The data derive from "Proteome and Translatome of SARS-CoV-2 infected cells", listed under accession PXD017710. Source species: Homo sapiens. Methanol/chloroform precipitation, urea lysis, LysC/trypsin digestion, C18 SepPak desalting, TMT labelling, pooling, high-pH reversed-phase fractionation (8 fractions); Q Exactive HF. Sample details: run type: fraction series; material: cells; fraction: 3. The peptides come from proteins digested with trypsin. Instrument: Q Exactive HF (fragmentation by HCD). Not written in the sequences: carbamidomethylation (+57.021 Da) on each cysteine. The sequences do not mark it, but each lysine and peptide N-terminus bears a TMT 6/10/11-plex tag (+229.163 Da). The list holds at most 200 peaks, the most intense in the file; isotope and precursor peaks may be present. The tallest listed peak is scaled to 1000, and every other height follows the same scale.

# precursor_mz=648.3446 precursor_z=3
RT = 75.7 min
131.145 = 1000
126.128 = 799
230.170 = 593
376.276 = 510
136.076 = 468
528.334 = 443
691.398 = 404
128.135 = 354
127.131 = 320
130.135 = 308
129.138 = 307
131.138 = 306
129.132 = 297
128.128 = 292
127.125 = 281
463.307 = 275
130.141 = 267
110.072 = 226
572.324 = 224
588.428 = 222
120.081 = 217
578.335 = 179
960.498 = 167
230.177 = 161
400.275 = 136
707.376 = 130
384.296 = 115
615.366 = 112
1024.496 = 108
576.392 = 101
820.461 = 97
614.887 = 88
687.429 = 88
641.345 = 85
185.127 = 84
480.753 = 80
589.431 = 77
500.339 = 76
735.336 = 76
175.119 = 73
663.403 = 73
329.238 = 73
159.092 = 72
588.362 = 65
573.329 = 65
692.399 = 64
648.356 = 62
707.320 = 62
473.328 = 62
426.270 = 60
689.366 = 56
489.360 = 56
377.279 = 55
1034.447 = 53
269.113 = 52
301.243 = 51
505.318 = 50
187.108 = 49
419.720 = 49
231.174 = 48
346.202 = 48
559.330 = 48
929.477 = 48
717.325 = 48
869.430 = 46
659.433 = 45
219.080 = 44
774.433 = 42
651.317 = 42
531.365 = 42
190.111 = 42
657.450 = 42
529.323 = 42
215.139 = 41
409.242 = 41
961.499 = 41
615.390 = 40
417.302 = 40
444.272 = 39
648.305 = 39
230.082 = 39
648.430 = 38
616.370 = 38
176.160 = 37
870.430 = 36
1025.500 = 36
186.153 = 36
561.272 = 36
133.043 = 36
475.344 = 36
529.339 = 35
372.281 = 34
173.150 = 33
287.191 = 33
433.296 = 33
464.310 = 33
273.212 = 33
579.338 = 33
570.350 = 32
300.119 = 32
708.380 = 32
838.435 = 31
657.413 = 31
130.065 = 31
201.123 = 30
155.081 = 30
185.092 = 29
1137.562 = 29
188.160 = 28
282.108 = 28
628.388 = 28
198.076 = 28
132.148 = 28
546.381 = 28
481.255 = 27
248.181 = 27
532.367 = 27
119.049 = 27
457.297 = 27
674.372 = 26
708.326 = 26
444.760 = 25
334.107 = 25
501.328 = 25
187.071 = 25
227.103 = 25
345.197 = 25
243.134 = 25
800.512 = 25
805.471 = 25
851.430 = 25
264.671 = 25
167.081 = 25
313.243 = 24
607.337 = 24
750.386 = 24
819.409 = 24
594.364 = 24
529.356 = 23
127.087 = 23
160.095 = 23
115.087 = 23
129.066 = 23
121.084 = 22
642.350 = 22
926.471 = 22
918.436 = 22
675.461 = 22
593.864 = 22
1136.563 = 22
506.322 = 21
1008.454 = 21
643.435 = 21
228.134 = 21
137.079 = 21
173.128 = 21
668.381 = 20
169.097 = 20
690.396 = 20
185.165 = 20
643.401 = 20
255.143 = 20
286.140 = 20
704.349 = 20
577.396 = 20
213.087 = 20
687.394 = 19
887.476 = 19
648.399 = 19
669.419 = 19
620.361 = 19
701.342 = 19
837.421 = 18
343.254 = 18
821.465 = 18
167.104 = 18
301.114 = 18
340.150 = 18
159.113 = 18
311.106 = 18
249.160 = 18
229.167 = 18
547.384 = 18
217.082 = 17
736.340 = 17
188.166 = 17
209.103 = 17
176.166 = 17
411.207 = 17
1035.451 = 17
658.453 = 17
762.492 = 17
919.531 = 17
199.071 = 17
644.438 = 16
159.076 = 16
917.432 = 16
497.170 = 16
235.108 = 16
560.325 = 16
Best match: VAQYM(+15.99)ADVLEDSK
Confidence: very strong
PTMs: oxidation on M5
Molecular formula: C79[13C]8H141N17[15N]2O28S
Calculated mass: 1942.0123 Da
Protein match: V-type proton ATPase subunit C 1 (ATP6V1C1, P21283)
Position in protein: 72-84
Taxon: Homo sapiens
Observed mass: 1942.012 Da
Residues whose order the peaks leave open: A6-D7
Assignments:
y1: 376.276
y2: 463.307
y3: 578.335
y4: 707.376
y5: 820.461
y6: 919.531
b1: 329.238
b2: 400.275
b3: 528.334
b4: 691.398
b5: 838.435
b7: 1024.496
y3-H2O: 560.325
y4-H2O: 689.366
b4-NH3: 674.372
b5-CH4SO: 774.433
b7-CH4SO: 960.498
a1: 301.243
a2: 372.281
a3: 500.339
a4: 663.403
internal ADV: 286.140
internal M(+15.99)AD: 334.107
internal YM(+15.99)AD: 497.170
Imm-Y: 136.076
intact tag: 230.170
reporter: 126.128
reporter: 127.125
reporter: 127.131
reporter: 128.128
reporter: 128.135
reporter: 129.132
reporter: 129.138
reporter: 130.135
reporter: 130.141
reporter: 131.138
reporter: 131.145
reporter 13C: 132.148
Imm-Y 13C: 137.079
intact tag 13C: 231.174
y1 13C: 377.279
y2 13C: 464.310
b3 13C: 529.339
y3 13C: 579.338
b4 13C: 692.399
y4 13C: 708.380
y5 13C: 821.465
b7-CH4SO 13C: 961.499
b7 13C: 1025.500
Probably co-isolated: YEEVSVSGFEEFHR, 3+, precursor 648.65. Ions: y1 175.119, b3 651.317, b4 750.386, b5 837.421, y8 1008.454